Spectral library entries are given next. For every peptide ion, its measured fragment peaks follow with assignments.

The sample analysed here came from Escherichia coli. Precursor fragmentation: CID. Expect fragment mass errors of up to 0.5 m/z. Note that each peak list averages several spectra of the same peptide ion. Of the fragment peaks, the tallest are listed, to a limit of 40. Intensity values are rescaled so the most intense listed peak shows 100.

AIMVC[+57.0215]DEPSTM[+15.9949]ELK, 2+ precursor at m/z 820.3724
271.30	6	?
316.30	8	b3
387.40	7	?
415.20	15	b4
416.30	6	?
506.20	7	?
536.20	8	y4
575.30	11	b5
613.30	32	y10++
635.20	7	?
637.30	10	y5
663.00	24	y11++
690.30	9	b6
706.30	10	y6-H2O
719.60	9	?
720.40	6	?
724.30	10	y6
728.40	58	y12++
739.50	8	?
757.40	71	?
758.40	17	?
784.60	6	?
786.30	5	?
788.80	12	?
790.00	7	?
822.40	10	?
932.60	8	?
950.40	38	y8
951.40	12	y8 13C
1047.30	6	y9-H2O
1065.40	75	y9
1066.50	27	y9 13C
1161.40	7	?
1208.50	8	y10-NH3
1225.30	100	y10
1226.40	52	y10 13C
1324.40	25	y11
1325.40	18	y11 13C
1493.50	13	b13
1494.50	10	b13 13C
How sure: 98%

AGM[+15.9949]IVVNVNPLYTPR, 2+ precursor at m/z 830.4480
272.20	10	y2
373.30	67	y3
488.20	15	b5
536.40	18	y4
575.50	10	?
587.30	22	b6
604.60	42	?
672.50	21	?
689.60	28	?
691.30	9	?
701.20	26	b7
714.90	13	?
719.40	17	?
746.50	33	y6
771.70	19	?
783.20	37	?
798.40	26	?
800.20	84	?
803.10	10	?
804.20	11	?
808.60	25	?
811.70	10	?
812.30	49	?
813.00	17	?
813.80	28	?
821.40	56	p-H2O++
860.70	96	y7
896.40	13	b9-H2O
913.60	19	?
959.80	27	y8
1073.80	46	y9
1077.80	15	?
1086.20	36	?
1092.70	9	?
1123.60	10	?
1172.40	62	y10
1225.40	29	?
1270.30	15	?
1271.40	14	?
1287.30	100	?
How sure: 99%

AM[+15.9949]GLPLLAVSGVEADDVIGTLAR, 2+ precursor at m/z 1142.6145
517.20	20	y5
518.30	7	y5 13C
630.30	12	y6
712.10	15	?
729.30	16	y7
783.20	7	b8
844.30	20	y8
882.30	22	b9
883.40	9	b9 13C
948.50	17	y19++
949.10	19	?
959.40	17	y9
960.40	9	y9 13C
969.30	13	b10
1030.50	30	y10
1031.40	11	y10 13C
1110.80	10	?
1125.20	25	?
1159.50	20	y11
1160.60	11	y11 13C
1254.30	9	?
1255.50	7	?
1258.50	17	y12
1315.60	57	y13
1316.60	34	y13 13C
1317.60	7	?
1402.60	100	y14
1403.60	64	y14 13C
1404.70	13	?
1501.70	40	y15
1502.70	30	y15 13C
1572.70	41	y16
1573.70	29	y16 13C
1685.80	15	y17
1686.90	10	y17 13C
1767.60	10	?
1768.60	13	?
1896.00	24	y19
1897.10	22	y19 13C
1898.00	10	?
How sure: 99%

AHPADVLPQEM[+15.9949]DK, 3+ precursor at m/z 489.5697
246.40	2	?
338.60	5	?
352.70	17	b7++
353.30	4	?
355.20	2	?
382.30	100	y6++
383.10	3	?
409.30	2	?
417.30	2	?
424.60	3	?
437.30	5	?
438.90	7	y7++
439.60	2	?
453.70	3	?
454.60	4	?
456.30	3	?
458.70	2	?
514.40	2	?
516.60	2	?
538.20	3	y4
559.90	2	?
567.30	2	?
591.20	40	b6
592.20	9	b6 13C
599.40	2	?
611.80	4	?
618.30	2	?
629.80	4	y11++
635.20	2	?
638.10	2	?
639.40	2	?
666.90	2	?
667.80	6	?
673.40	2	?
704.40	50	b7
705.10	9	?
732.20	4	?
763.30	54	y6
764.30	16	y6 13C
876.00	2	?
How sure: 99%